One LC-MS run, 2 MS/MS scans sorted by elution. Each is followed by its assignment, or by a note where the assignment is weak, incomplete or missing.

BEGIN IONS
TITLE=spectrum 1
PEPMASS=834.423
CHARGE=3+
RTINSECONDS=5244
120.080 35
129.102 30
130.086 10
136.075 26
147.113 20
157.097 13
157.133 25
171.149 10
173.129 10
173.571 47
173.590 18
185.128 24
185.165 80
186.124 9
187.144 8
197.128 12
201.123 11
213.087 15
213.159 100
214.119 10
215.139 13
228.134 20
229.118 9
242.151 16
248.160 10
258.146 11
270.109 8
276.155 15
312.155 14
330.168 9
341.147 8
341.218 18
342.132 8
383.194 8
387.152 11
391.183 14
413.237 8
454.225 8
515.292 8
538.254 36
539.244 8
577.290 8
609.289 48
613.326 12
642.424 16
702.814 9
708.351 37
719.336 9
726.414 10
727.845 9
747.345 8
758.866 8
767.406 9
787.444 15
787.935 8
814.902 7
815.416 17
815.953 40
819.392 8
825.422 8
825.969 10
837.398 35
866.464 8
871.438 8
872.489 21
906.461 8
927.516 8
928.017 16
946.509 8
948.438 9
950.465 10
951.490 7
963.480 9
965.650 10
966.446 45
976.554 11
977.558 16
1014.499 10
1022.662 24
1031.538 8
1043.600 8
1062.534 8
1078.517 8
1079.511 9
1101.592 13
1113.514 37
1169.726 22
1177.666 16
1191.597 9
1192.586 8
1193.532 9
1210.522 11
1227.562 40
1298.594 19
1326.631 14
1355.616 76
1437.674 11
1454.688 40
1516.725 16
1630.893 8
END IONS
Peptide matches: unidentified

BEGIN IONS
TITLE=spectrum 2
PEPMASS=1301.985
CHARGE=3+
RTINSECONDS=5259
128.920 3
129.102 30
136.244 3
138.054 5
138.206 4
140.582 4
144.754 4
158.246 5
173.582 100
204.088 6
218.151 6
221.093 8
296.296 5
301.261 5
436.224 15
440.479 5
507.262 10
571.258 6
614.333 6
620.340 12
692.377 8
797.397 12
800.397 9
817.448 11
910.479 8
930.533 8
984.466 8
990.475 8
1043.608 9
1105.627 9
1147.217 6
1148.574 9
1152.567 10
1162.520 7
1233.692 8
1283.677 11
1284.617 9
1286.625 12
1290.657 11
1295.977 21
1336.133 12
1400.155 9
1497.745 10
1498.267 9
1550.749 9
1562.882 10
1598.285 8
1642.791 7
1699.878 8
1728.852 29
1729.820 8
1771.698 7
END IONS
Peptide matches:
1. YGVKPHDIFEANDLFENTN(deam)HTQVQSTLLALASMAK, 40%
2. YGVKPHDIFEANDLFEN(deam)TNHTQVQSTLLALASMAK, 35%
3. YGVKPHDIFEANDLFENTNHTQ(deam)VQSTLLALASMAK, 10%
Too few site-determining ions to place the modification firmly.
Peaks accounted for (best match): 129.102 y1-H2O | 1728.852 y31 2+ | 1295.977 p-H2O 3+ | 436.224 y4 | 1336.133 b23 2+ | 797.397 b7 | 620.340 y6 | 1497.745 y27 2+ | 507.262 y5 | 1550.749 b27 2+ | 1400.155 b24 2+ | 1105.627 y11 | 800.397 b14 2+ | 1598.285 b28-H2O 2+ | 221.093 b2 | 1233.692 y12 | 1729.820 b15-NH3 | 910.479 b8 | 1642.791 b29 2+ | 218.151 y2

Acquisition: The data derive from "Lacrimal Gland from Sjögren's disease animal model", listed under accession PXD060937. The analysed material came from Mus musculus. The study compares the lacrimal gland proteome of a mouse model of Sjögren's disease and aqueous-deficient dry eye with wild-type control mice. Lacrimal glands from 38-week-old male NOD-derived NOR/LtJ mice and age- and sex-matched BALB/c controls were analysed by label-free quantitative proteomics. Conditions of this sample: material: lacrimal gland; strain: NOR/LtJ (NOD-derived); health: Sjögren's disease model (dry eye); time: 38 weeks of age; extract: urea lysate, S-Trap tryptic digest. The proteins were cleaved with trypsin. MS2 spectra: HCD, acquired on Orbitrap Fusion ETD.